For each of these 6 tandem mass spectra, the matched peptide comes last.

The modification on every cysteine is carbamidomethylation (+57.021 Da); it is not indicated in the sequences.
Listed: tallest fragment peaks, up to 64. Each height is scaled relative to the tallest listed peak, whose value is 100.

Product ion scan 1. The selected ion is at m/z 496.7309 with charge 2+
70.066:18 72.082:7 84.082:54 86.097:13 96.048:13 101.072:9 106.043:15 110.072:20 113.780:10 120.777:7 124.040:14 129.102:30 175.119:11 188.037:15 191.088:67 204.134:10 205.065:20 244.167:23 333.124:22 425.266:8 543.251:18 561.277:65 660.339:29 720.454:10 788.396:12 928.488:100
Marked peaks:
y1 175.119
y6 561.277
y7 660.339
y8 788.396
b2 205.065
b3 333.124
immonium V 72.082
immonium Q 101.072
ID: GM(+15.99)QVGSGGQR - probable
Error: -3.3 ppm | Order taken from the database: G1-M2, G5-Q9

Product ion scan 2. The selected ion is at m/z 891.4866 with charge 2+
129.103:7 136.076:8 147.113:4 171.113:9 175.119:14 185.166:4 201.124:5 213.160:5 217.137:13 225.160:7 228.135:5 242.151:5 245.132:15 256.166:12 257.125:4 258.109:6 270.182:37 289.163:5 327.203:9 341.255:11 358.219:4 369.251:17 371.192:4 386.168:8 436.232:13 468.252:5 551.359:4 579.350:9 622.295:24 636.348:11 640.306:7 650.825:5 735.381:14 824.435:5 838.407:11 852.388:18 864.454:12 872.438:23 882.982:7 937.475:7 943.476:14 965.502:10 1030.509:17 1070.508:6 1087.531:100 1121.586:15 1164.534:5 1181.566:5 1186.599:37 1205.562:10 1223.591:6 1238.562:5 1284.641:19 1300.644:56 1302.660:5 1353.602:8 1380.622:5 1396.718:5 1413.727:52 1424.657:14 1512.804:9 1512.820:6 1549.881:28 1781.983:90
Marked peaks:
y1 175.119
y3 289.163
y4 436.232
y6 622.295
y7 735.381
y8 872.438
y9 943.476
y10 1030.509
y11 1087.531
y12 1186.599
y13 1300.644
y13 2+ 650.825
y14 1413.727
y15 1512.804
b2 171.113
b3 270.182
b4 369.251
y11-NH3 1070.508
b6-NH3 579.350
a4 341.255
prec-NH3 2+ 882.982
int(VL-CO) 185.166
int(VL) 213.160
int(LN) 228.135
int(GVV) 256.166
int(VLN) 327.203
ID: IGVVLNVGSAHIGEFGGR - confident
Error: +0.1 ppm | Order taken from the database: I1-G2, G13-E14

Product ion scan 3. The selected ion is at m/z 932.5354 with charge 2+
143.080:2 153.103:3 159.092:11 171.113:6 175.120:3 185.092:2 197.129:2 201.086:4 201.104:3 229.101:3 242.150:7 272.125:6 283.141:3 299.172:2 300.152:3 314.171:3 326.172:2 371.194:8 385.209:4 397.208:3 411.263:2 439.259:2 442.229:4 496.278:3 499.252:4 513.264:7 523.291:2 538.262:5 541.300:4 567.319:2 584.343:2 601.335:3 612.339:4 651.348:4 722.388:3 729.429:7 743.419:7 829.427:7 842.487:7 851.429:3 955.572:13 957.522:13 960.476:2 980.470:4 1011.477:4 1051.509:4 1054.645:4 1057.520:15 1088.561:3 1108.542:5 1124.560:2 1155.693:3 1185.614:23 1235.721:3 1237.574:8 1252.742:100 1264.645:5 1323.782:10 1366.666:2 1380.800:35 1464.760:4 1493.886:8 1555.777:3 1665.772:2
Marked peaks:
y1 175.120
y7 743.419
y8 842.487
y9 955.572
y10 1054.645
y11 1155.693
y12 1252.742
y13 1323.782
y14 1380.800
y15 1493.886
b2 171.113
b3 242.150
b4 371.194
b6 541.300
b7 612.339
b2-H2O 153.103
b6-H2O 523.291
a7 584.343
int(AE) 201.086
int(AAE) 272.125
int(AEL) 314.171
int(AAEL) 385.209
int(PTVL) 411.263
ID: VAAELGAPTVLVNNAGVLR - confident
Error: -0.8 ppm | Order taken from the database: V1-A2, N13-L18

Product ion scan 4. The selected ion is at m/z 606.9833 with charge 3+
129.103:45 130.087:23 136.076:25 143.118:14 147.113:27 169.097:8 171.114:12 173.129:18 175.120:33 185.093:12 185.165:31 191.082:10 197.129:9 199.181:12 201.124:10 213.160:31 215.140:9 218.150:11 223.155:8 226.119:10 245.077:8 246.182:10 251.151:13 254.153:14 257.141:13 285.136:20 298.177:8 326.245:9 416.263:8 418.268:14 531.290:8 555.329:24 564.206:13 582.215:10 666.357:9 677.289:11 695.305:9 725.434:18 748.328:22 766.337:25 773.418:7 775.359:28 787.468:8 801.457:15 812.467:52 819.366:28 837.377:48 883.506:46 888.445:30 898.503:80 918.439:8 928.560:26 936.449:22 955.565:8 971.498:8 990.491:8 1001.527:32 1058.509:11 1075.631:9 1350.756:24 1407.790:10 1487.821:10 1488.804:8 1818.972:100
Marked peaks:
y1 147.113
y2 218.150
y4 418.268
y5 555.329
y7 725.434
y8 812.467
y9 883.506
b2 245.077
b5 582.215
b6 695.305
b7 766.337
b8 837.377
b9 936.449
y1-H2O 129.103
y1-NH3 130.087
y2-NH3 201.124
b5-H2O 564.206
b6-H2O 677.289
b7-H2O 748.328
b8-H2O 819.366
b9-H2O 918.439
ID: EDAEHLAAVASGLHSLAK - confident
Error: +0.5 ppm | Order taken from the database: E1-D2, A3-H5, G12-L13, S15-L16

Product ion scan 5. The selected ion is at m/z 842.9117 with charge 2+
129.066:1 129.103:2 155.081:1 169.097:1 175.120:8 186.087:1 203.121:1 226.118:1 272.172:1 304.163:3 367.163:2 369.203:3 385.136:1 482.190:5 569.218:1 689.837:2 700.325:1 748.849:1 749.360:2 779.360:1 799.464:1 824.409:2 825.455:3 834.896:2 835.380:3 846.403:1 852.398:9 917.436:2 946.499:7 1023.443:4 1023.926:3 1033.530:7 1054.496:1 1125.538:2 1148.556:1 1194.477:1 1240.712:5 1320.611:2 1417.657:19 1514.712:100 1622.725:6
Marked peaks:
y1 175.120
y10 946.499
y11 1033.530
y12 1148.556
y14 1320.611
y15 1417.657
y16 1514.712
y15-H2O 2+ 700.325
y16-H2O 2+ 748.849
int(PG) 155.081
int(AP) 169.097
int(PPGD) 367.163
int(PGDD) 385.136
int(PPGDD) 482.190
int(PPGDDS) 569.218
ID: VAPPGDDSPGSSGSSVLR - probable
Error: +1.5 ppm | Order taken from the database: V1-A2, G5-D6, P9-L17

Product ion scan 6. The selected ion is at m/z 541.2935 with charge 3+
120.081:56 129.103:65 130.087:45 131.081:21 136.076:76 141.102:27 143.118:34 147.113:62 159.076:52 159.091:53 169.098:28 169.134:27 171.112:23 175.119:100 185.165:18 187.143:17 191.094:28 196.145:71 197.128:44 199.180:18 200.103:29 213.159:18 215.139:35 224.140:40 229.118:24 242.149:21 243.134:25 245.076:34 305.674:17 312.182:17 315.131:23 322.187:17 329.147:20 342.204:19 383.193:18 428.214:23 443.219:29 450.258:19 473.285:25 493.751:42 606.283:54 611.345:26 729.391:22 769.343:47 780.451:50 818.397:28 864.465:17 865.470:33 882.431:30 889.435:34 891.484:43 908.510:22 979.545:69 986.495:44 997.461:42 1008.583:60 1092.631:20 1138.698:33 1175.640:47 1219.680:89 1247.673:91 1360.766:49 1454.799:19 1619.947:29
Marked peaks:
y1 175.119
y5 473.285
y6 2+ 305.674
y8 780.451
y9 908.510
y10 979.545
y11 1092.631
y12 2+ 611.345
b2 159.076
y9-NH3 891.484
b4-H2O 383.193
b9-NH3 882.431
a2 131.081
int(AAG) 200.103
int(LHA) 322.187
int(EELA) 443.219
ID: TGLEELAQGLHAAGVR - confident
Error: +0.2 ppm | Order taken from the database: T1-G2, L3-E4, G9-L10, A12-V15

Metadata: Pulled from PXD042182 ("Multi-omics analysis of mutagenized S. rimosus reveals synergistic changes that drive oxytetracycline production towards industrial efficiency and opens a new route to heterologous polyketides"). The sample was prepared from Streptomyces rimosus subsp. rimosus. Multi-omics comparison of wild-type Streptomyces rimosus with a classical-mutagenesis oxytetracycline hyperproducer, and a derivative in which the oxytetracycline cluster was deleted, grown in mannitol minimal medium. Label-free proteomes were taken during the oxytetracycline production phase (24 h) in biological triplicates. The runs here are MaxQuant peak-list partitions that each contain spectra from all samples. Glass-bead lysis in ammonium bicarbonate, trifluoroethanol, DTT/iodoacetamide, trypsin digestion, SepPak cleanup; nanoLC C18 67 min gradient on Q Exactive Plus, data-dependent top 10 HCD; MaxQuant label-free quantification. Digest: trypsin. Fragment peaks have been charge-reduced to 1+ wherever their charge could be determined.